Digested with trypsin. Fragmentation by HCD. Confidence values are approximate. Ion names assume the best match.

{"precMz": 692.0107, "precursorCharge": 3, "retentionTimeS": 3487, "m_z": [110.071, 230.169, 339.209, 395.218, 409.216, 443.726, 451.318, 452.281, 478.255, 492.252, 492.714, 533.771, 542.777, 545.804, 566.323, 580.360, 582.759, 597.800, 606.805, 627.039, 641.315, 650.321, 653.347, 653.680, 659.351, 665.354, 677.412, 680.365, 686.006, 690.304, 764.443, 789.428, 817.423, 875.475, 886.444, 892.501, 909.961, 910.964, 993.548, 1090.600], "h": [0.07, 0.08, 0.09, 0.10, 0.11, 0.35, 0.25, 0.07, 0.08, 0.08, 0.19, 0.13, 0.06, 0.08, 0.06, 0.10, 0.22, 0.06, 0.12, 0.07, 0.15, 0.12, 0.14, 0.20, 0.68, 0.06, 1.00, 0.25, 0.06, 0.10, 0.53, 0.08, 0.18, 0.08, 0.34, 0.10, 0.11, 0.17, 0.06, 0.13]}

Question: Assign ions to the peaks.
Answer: 451.318 y1 +K(tmtpro), 580.360 y2 +E, 677.412 y3 +P, 339.209 y3++, 764.443 y4 +S, 892.501 y5 +Q, 993.548 y6 +T, 1090.600 y7 +P, 545.804 y7++, 452.281 b1 +(tmtpro)-F, 566.323 b2 +N, 680.365 b4 +GG, 817.423 b5 +H, 409.216 b5++, 492.714 b6++ +S(ph), 875.475 y5-NH3, 886.444 b6-H3PO4, 443.726 b6-H3PO4++, 492.252 b7-H3PO4++, 542.777 b8-H3PO4++, 582.759 b8-H2O++, 606.805 b9-H3PO4++, 650.321 b10-H3PO4++, 690.304 b10-H2O++, 789.428 a5, 659.351 parent-H3PO4+++, 686.006 parent-H2O+++, 110.071 H immonium

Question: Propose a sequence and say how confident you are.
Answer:
- (tmtpro)-FNGGHS(ph)PTQSPEK(tmtpro) (99%)

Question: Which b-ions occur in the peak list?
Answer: b1, b2, b4, b5 and b6.

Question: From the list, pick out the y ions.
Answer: y1, y2, y3, y4, y5, y6 and y7.

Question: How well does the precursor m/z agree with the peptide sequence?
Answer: With a calculated m/z of 692.0132, the error comes to -3.6 ppm.

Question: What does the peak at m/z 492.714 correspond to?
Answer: m/z 492.714 is assigned as b6++, that is, the first 6 residues (FNGGHS), charge 2+.